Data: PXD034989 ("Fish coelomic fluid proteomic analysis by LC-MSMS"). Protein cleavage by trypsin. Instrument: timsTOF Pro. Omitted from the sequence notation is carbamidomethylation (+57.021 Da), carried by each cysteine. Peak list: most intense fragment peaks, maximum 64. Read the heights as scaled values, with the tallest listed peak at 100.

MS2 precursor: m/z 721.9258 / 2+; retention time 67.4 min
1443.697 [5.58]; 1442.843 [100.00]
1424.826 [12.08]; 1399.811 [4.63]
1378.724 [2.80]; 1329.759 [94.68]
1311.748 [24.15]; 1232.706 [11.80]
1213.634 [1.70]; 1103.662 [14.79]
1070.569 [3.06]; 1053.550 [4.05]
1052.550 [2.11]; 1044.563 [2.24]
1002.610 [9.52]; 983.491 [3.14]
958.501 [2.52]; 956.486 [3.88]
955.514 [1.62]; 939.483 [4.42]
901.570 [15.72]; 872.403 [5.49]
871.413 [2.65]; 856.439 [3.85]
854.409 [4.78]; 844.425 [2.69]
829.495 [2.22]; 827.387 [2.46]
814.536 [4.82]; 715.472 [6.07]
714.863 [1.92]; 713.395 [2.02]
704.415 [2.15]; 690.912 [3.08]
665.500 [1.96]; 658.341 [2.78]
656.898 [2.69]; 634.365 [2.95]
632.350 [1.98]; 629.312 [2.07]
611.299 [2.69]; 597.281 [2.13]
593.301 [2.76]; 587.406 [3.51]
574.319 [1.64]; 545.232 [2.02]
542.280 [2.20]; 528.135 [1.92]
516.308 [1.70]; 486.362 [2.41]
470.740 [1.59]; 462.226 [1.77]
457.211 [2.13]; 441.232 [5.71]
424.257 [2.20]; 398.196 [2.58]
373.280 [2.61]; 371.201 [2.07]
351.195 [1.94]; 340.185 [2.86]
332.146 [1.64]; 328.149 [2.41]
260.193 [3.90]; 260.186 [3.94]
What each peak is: y2 +LK at 260.19 | y3 +I at 373.28 | y4 +L at 486.36 | y5 +T at 587.41 | y6 +Q at 715.47 | y7 +V at 814.54 | y8 +S at 901.57 | y9 +T at 1002.61 | y10 +T at 1103.66 | y11 +E at 1232.71 | y12 +P at 1329.76 | b3 +LPE at 340.19 | b4 +T at 441.23 | b5 +T at 542.28 | b6 +S at 629.31 | b8 +VQ at 856.44 | b10 +TL at 1070.57 | y12-H2O at 1311.75 | b6-H2O at 611.30 | b9-H2O at 939.48 | b10-H2O at 1052.55 | b10-NH3 at 1053.55 | prec at 1442.84 | int. PET at 328.15 | int. ETT at 332.15
Call: LPETTSVQTLILK (confidence 0.99)
Molecular formula: C65H115N15O21
Precursor mass error: -1.5 ppm
Explained intensity: 75%
Backbone bonds with an ion: 11 of 12